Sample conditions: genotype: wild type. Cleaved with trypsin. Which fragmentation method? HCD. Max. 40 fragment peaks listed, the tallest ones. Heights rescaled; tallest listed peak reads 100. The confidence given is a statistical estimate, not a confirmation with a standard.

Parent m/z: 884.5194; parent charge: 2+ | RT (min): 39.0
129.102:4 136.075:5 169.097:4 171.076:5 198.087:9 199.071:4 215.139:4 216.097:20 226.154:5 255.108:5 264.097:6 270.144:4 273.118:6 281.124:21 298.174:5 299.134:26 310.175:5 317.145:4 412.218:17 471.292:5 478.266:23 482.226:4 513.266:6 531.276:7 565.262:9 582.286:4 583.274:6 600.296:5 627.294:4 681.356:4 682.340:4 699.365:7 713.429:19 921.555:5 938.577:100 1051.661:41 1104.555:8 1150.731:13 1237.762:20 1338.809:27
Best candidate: (+57.02)-GTTITSVLPKPALVASR
Confidence: 0.60
Neutral mass: 1767.024 Da
Interpreted peaks: 938.58: y9+, 1051.66: y10+, 1338.81: y13+, 299.13: b3-H2O+, 1237.76: y12+, 216.10: b2+, 713.43: y7+, 412.22: b4-H2O+, 1150.73: y11+, 198.09: b2-H2O+, 699.37: b7-H2O+, 531.28: b5+, 513.27: b5-H2O+, 226.15: int(PK), 921.56: y9-NH3+, 600.30: b6-H2O+, 169.10: int(PA), 215.14: int(TI), 317.15: b3+